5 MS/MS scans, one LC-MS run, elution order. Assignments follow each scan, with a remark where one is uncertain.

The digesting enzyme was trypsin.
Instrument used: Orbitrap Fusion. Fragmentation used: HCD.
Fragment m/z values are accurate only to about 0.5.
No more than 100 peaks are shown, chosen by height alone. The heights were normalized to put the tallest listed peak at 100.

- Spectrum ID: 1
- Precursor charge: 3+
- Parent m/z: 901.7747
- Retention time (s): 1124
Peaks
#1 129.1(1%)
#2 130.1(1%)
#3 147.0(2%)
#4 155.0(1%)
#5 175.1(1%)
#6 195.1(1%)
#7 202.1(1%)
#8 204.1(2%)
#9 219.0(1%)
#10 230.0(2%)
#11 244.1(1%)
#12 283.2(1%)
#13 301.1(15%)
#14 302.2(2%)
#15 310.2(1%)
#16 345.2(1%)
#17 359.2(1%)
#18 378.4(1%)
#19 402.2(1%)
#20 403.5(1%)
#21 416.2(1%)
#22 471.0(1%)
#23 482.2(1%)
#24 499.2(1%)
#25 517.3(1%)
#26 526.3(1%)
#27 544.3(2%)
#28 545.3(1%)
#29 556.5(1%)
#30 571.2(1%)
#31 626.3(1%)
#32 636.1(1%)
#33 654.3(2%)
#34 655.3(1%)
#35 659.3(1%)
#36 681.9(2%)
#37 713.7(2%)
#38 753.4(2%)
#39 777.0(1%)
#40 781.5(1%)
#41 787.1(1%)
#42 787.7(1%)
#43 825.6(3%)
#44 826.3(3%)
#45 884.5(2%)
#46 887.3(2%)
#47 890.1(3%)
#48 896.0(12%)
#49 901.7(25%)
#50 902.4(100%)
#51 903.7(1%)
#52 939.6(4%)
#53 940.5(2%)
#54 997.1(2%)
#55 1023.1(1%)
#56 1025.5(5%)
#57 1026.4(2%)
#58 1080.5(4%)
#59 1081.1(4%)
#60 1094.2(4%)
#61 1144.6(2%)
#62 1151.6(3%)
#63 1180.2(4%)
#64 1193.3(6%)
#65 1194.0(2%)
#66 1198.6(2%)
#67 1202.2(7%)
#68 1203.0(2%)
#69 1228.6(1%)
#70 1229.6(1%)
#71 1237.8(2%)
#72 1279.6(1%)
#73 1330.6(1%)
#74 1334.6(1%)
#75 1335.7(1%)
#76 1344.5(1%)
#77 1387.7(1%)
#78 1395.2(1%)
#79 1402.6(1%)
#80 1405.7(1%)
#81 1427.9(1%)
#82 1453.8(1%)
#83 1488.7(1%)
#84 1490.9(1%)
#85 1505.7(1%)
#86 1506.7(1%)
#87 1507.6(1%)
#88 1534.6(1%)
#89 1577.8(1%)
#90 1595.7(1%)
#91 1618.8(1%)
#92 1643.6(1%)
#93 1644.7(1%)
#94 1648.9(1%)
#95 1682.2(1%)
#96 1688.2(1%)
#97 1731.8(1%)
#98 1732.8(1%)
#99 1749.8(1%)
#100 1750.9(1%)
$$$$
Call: TQDATHGNSLSHRVP(+15.99)GSIGQNQTPGK
ID confidence: 0.40
Peak identities: y1-H2O = 129.1; y1 = 147.0; a2 = 202.1; y2 = 204.1; b2 = 230.0; y3-H2O = 283.2; y3 = 301.1; b3 = 345.2; y4 = 402.2; b4 = 416.2; b5-H2O = 499.2; b5 = 517.3; b6 = 654.3; b6 M+1 = 655.3; precursor-H2O 3+ = 896.0; y19 2+ = 997.1; y21 2+ = 1094.2; y22 2+ = 1144.6; b22 2+ = 1151.6; y23 2+ = 1180.2; b23-H2O 2+ = 1193.3; b23 2+ = 1202.2; y24-H2O 2+ = 1228.6; y24 2+ = 1237.8; b13 = 1405.7

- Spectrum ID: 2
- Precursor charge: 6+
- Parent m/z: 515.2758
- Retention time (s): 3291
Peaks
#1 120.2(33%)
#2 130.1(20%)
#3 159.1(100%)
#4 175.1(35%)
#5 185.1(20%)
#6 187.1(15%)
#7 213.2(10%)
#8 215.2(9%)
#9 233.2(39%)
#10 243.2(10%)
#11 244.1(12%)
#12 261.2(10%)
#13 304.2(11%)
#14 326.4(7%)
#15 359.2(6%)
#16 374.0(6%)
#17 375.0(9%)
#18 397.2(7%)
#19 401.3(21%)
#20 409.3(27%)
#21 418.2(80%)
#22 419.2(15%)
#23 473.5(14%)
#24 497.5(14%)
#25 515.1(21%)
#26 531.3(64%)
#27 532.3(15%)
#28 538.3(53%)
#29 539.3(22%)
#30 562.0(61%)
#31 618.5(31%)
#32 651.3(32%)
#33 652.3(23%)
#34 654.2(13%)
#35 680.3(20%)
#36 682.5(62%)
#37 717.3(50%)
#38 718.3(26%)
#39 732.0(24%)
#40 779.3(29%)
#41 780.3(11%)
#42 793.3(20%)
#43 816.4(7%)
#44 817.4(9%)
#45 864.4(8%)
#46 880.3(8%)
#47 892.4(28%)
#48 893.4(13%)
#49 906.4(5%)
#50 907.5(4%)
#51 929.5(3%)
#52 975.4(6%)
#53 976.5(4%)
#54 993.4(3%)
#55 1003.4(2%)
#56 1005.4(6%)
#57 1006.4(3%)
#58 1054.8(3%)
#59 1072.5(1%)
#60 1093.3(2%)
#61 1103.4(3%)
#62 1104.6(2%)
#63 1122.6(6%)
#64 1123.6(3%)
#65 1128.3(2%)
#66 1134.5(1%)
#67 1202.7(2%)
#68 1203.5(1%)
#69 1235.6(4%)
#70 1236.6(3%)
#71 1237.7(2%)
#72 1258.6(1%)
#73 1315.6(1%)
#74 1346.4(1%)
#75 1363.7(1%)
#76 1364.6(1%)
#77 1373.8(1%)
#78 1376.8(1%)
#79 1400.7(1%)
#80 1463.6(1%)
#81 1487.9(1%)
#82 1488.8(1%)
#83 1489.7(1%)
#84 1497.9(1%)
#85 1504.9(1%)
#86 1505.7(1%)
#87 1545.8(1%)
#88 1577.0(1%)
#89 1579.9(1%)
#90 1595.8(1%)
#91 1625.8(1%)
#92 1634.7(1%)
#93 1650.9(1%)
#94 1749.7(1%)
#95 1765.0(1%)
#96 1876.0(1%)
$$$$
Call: FIDNPRHIEIQVLGDKHGNALWLNER selected as M+2
ID confidence: 0.98
Formula: C138H214N42O39 | From protein: Propionyl-CoA carboxylase alpha chain, mitochondrial (Pcca, Q91ZA3) | Taxon: Mus musculus
Peak identities: imm(F) = 120.2; imm(W) = 159.1; y1 = 175.1; a2 = 233.2; b2-H2O = 243.2; b2 = 261.2; y2 = 304.2; y3-NH3 = 401.3; y3 = 418.2; y3 M+1 = 419.2; b8 2+ = 497.5; y4 = 531.3; y4 M+1 = 532.3; b9 2+ = 562.0; b10 2+ = 618.5; b11 2+ = 682.5; y5 = 717.3; y5 M+1 = 718.3; b12 2+ = 732.0; b13-H2O 2+ = 779.3; b14 2+ = 817.4; b7 = 880.3; b16-H2O 2+ = 929.5; b8-H2O = 975.4; b8 = 993.4; y19 2+ = 1103.4; b9 = 1122.6; b9 M+1 = 1123.6; b10 = 1235.6; b10 M+1 = 1236.6; b16 = 1876.0

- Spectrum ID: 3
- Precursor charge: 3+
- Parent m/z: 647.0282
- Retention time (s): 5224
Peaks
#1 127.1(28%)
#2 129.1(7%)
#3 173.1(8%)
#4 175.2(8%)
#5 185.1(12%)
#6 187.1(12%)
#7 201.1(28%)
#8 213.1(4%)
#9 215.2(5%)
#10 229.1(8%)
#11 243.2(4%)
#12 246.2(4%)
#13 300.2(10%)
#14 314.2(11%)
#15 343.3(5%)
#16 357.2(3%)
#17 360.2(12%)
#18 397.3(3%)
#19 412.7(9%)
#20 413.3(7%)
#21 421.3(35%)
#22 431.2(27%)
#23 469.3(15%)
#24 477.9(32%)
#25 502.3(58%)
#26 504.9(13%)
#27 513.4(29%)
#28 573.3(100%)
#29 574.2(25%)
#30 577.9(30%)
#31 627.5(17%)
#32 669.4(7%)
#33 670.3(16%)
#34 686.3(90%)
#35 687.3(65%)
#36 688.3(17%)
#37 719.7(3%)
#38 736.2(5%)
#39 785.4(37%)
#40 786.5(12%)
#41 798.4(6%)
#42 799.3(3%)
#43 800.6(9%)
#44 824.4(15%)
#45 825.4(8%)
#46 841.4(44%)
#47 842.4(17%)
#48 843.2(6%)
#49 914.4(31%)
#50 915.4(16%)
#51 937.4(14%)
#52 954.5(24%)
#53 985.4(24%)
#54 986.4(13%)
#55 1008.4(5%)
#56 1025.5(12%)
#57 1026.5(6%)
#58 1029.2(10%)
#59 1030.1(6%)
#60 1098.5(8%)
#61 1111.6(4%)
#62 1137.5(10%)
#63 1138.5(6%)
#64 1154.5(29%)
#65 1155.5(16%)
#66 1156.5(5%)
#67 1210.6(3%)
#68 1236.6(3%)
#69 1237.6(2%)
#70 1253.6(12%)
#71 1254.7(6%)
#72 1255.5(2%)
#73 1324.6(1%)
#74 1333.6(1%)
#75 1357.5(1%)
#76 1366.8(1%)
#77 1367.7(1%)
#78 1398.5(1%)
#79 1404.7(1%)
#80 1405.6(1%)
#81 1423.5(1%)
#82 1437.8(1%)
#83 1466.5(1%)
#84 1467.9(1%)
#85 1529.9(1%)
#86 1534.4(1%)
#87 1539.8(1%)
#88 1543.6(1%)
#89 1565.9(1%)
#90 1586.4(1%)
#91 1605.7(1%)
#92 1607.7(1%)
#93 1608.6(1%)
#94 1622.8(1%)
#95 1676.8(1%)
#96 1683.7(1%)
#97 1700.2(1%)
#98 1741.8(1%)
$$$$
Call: RAELEAK(+43.01)LAEVLAAANAR
ID confidence: 0.90
Formula: C82H143N27O27
Peak identities: a1 = 129.1; y1 = 175.2; y2-NH3 = 229.1; y2 = 246.2; b5 2+ = 300.2; b3 = 357.2; y3 = 360.2; b7 2+ = 421.3; y4 = 431.2; b8 2+ = 477.9; y5 = 502.3; b9 2+ = 513.4; y6 = 573.3; y6 M+1 = 574.2; b10 2+ = 577.9; b11 2+ = 627.5; y7-NH3 = 669.4; b6 = 670.3; y7 = 686.3; y8 = 785.4; y8 M+1 = 786.5; b7-NH3 = 824.4; b7-NH3 M+1 = 825.4; b7 = 841.4; b7 M+1 = 842.4; y9 = 914.4; y9 M+1 = 915.4; b8-NH3 = 937.4; b8 = 954.5; y10 = 985.4; y10 M+1 = 986.4; b9-NH3 = 1008.4; b9 = 1025.5; b9 M+1 = 1026.5; y11 = 1098.5; b10-NH3 = 1137.5; b10-NH3 M+1 = 1138.5; b10 = 1154.5; b10 M+1 = 1155.5; b11-NH3 = 1236.6; b11-NH3 M+1 = 1237.6; b11 = 1253.6; b11 M+1 = 1254.7; b12 = 1366.8; b13 = 1437.8

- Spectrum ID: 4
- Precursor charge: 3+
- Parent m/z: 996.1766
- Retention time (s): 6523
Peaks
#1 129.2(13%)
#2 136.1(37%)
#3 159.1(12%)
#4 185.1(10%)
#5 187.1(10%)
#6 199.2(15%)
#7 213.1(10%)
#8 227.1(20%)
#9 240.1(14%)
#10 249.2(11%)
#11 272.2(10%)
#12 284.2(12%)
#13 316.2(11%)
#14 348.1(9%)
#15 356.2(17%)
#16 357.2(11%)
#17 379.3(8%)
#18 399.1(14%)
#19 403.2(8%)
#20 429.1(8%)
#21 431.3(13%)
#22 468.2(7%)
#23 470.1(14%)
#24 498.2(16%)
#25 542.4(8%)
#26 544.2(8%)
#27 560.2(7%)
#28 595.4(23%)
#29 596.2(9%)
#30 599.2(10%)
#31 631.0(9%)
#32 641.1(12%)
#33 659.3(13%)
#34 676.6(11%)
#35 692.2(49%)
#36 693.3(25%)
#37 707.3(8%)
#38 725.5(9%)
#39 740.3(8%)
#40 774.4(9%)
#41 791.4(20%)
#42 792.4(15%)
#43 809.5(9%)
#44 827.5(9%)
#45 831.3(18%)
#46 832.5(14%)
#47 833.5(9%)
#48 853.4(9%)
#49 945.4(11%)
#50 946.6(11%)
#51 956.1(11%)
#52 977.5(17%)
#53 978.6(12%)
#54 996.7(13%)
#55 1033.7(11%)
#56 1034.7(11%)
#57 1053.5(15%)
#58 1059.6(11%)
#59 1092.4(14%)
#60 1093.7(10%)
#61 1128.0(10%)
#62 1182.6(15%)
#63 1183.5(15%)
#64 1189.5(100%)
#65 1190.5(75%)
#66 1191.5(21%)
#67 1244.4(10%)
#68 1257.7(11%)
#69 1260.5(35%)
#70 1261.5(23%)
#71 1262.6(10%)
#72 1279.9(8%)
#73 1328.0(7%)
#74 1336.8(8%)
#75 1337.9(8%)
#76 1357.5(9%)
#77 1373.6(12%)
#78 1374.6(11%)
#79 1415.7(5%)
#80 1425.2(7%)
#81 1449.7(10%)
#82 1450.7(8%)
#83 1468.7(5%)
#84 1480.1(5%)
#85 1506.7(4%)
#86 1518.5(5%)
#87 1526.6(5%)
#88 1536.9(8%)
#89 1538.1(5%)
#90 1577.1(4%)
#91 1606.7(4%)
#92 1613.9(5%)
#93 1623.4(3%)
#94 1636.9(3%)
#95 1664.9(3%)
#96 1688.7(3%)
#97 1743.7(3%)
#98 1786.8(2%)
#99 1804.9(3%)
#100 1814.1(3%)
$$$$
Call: ILEPGMVLTVEPGLYIAPDADVPEQ(+0.98)YR
ID confidence: 0.70
Close rivals: ILEPGMVLTVEPGLYIAPDADVPEQYR selected as M+1, probability 0.15
Peak identities, assuming the first: imm(Y) = 136.1; a2 = 199.2; b2 = 227.1; b3 = 356.2; y4 = 596.2; y5 = 693.3; b14 2+ = 725.5; b7 = 740.3; y6-H2O = 774.4; y6 = 792.4; b8 = 853.4; b10 = 1053.5; b11 = 1182.6; y10 = 1190.5; y10 M+1 = 1191.5; b24 2+ = 1260.5; b13 = 1336.8; b13 M+1 = 1337.9; y12 = 1374.6; b14 = 1449.7; b14 M+1 = 1450.7; y16-H2O = 1786.8; y16 = 1804.9

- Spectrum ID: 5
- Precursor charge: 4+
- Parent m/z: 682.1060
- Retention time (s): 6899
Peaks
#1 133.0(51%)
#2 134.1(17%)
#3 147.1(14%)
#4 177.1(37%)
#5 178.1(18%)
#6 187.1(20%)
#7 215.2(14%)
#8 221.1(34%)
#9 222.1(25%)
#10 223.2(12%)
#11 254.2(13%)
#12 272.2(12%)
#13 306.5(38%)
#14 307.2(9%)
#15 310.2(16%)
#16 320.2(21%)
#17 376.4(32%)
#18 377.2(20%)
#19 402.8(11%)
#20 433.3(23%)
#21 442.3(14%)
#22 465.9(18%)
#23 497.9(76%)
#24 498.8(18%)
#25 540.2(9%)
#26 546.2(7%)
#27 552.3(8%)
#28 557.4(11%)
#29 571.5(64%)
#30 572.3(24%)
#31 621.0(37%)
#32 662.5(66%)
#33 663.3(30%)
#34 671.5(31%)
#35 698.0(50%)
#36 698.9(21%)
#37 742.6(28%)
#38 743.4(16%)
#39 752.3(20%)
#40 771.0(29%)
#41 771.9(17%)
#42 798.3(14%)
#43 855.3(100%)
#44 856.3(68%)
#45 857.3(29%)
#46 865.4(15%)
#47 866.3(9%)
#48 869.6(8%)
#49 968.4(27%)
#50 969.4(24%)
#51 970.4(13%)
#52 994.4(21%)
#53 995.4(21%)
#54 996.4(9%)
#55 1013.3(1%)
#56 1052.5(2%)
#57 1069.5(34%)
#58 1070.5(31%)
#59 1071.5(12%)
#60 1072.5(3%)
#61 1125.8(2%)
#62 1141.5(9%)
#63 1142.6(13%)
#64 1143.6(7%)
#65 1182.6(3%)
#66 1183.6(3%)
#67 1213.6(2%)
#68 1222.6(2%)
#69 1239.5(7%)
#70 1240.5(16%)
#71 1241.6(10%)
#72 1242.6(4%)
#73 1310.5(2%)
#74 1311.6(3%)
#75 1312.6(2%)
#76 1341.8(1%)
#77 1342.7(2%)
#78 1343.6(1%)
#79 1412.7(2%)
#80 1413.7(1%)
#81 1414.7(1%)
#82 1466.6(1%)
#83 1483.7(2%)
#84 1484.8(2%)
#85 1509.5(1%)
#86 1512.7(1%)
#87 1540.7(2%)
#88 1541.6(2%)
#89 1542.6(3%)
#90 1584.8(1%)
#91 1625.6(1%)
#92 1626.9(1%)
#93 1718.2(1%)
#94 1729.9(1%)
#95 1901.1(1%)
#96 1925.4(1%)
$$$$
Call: unidentified